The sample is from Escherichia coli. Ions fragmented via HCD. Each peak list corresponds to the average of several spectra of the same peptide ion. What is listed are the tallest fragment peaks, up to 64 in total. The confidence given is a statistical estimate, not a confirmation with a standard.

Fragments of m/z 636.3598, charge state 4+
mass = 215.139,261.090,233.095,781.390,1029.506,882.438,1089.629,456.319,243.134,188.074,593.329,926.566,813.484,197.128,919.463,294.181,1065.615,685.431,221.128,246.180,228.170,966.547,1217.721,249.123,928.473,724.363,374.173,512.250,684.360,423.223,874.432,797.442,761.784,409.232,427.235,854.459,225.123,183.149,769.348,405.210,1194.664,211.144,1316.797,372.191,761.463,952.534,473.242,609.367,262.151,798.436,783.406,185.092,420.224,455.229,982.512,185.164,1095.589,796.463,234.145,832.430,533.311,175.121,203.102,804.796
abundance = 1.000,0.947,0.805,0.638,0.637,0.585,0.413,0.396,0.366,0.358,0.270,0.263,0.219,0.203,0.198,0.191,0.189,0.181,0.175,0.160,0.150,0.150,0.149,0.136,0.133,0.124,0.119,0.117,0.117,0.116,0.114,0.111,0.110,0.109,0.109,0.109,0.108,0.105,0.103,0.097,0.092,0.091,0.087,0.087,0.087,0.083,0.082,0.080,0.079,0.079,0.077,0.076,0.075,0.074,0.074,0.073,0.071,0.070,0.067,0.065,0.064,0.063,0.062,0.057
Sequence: MELAQRNAQAIVKYLQTQPLVK
Confidence: fairly confident
Modifications: none
Monoisotopic mass: 2541.4101 Da
Explained intensity: 34%
Cleavages seen: 10 of 21
Organism: Escherichia coli
Residues whose order the peaks leave open: M1-E2, A4-I11, T17-Q18, P19-L20, V21-K22
Fragment matches:
  261.090 b2
  233.095 a2
  1089.629 y9
  456.319 y4
  926.566 y8
  813.484 y7
  685.431 y6
  246.180 y2
  228.170 y2-H2O
  1217.721 y10
  374.173 b3
  405.210 int(YLQ)
  1316.797 y11
  609.367 y10++
  455.229 int(QTQP)
  796.463 y7-NH3
  533.311 int(KYLQ)